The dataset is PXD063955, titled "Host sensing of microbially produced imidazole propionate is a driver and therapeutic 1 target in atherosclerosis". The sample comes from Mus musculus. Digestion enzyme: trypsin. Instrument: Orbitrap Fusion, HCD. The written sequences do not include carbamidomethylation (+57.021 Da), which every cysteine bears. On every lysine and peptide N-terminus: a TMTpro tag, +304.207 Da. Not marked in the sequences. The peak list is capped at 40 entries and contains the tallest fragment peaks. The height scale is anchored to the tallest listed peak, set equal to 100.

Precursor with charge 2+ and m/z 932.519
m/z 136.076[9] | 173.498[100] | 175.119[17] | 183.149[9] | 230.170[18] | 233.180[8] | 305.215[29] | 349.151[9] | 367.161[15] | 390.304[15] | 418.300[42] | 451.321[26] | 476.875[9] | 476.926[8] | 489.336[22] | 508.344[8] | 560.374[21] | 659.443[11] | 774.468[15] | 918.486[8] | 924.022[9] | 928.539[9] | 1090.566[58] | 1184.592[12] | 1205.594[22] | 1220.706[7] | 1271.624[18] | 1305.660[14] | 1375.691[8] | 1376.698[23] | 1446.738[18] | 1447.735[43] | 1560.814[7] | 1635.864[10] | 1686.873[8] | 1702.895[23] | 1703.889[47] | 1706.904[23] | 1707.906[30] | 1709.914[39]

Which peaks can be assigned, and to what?
- y(1) +R, 175.12
- y(8), 918.49
- y(10) +AT, 1090.57
- y(11) +D, 1205.59
- y(13) +AV, 1375.69
- y(14) +A, 1446.74
- b(1) +L, 418.30
- b(2) +A, 489.34
- b(3) +A, 560.37
- b(4) +V, 659.44
- b(5) +D, 774.47
- b(7)-18, 928.54
- a(1), 390.30
- whole tag, 305.22

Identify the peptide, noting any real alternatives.
LAAVDATMNQVLASR
Conf.: 99%